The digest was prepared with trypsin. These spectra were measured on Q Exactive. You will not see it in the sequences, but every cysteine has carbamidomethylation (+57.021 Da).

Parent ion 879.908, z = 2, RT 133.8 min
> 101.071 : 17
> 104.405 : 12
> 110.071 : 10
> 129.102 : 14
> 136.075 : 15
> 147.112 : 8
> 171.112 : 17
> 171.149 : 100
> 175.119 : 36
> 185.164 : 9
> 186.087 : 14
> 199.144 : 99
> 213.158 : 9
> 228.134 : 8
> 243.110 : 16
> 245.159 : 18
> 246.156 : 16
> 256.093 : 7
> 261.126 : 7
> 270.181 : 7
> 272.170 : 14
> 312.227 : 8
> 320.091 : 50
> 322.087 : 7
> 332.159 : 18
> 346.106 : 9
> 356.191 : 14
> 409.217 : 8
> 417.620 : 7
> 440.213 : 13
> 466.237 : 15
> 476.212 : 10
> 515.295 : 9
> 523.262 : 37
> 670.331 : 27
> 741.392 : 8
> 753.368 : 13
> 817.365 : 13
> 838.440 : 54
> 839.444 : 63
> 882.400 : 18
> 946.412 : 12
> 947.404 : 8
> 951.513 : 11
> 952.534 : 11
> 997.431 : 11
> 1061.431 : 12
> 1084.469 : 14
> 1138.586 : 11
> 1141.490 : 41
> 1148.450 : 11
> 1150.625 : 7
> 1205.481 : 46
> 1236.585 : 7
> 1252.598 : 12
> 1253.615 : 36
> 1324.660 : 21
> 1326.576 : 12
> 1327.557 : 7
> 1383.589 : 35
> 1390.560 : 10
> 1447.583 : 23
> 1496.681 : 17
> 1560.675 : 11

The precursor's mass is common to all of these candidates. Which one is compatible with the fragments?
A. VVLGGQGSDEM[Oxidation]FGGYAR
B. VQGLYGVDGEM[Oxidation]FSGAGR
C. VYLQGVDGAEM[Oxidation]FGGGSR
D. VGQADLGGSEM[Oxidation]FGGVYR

A
The number of matched b and y ions is 16 for A, 3 for B, 3 for C and 2 for D.

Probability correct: 99%
What each peak is: 175.12 = y1, 246.16 = y2, 409.22 = y3, 466.24 = y4, 523.26 = y5, 670.33 = y6, 817.37 = y7, 946.41 = y8, 1061.43 = y9, 1148.45 = y10, 1205.48 = y11, 1390.56 = y13, 1447.58 = y14, 1560.68 = y15, 199.14 = b2, 312.23 = b3, 753.37 = y7-CH4SO, 997.43 = y9-CH4SO, 1084.47 = y10-CH4SO, 1141.49 = y11-CH4SO, 1326.58 = y13-CH4SO, 1383.59 = y14-CH4SO, 1496.68 = y15-CH4SO, 171.15 = a2, 171.11 = int(LG), 185.16 = int(VL-CO), 186.09 = int(GQ), 213.16 = int(VL), 228.13 = int(LGG), 243.11 = int(GGQ), 270.18 = int(VLG), 356.19 = int(LGGQ), 101.07 = imm. Q, 136.08 = imm. Y